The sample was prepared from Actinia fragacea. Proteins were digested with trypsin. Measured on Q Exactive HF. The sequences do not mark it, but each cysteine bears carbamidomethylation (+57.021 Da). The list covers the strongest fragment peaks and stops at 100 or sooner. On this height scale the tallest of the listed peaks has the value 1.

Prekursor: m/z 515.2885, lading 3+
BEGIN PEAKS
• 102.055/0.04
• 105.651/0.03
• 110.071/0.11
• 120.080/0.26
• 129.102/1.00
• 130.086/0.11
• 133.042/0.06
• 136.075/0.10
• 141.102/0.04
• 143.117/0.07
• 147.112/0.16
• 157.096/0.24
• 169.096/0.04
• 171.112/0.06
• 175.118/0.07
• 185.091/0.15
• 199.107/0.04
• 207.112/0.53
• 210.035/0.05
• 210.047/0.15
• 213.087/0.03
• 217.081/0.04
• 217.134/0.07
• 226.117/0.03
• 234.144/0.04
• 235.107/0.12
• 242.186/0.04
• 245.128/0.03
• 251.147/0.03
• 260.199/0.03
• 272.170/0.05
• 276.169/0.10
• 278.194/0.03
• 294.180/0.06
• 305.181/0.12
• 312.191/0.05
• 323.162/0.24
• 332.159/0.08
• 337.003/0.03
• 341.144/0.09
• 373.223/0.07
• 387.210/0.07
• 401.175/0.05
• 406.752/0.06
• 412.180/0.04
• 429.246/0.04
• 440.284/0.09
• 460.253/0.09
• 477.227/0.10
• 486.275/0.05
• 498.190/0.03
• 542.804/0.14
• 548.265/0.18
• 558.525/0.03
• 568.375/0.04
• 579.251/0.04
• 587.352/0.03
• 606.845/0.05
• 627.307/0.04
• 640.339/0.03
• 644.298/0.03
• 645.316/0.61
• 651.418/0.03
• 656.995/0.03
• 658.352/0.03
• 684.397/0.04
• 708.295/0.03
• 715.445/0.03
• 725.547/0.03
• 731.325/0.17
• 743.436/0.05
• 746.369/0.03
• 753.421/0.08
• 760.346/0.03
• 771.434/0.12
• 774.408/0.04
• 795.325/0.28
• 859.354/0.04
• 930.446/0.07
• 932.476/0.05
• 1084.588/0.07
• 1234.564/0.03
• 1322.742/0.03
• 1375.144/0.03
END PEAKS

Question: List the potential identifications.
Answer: SPFKPTIKPAGDASK (very high, 99%)

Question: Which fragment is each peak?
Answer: 120.080 is F immonium | 129.102 is y(1)-18 | 130.086 is y(1)-17 | 147.112 is y(1) | 157.096 is a(2) | 185.091 is b(2) | 226.117 is int. PAG | 234.144 is y(2) | 294.180 is int. PTI-18 | 305.181 is y(3) | 312.191 is int. PTI | 323.162 is y(7)(2+) | 332.159 is b(3) | 341.144 is int. PAGD | 373.223 is int. PFK | 387.210 is y(8)(2+) | 412.180 is int. PAGDA | 440.284 is int. KPTI | 460.253 is b(4) | 477.227 is y(5) | 486.275 is y(14)(3+) | 542.804 is y(11)(2+) | 548.265 is y(6) | 606.845 is y(12)(2+) | 627.307 is y(7)-18 | 640.339 is b(6)-18 | 645.316 is y(7) | 658.352 is b(6) | 743.436 is a(7) | 753.421 is b(7)-18 | 771.434 is b(7) | 1084.588 is y(11)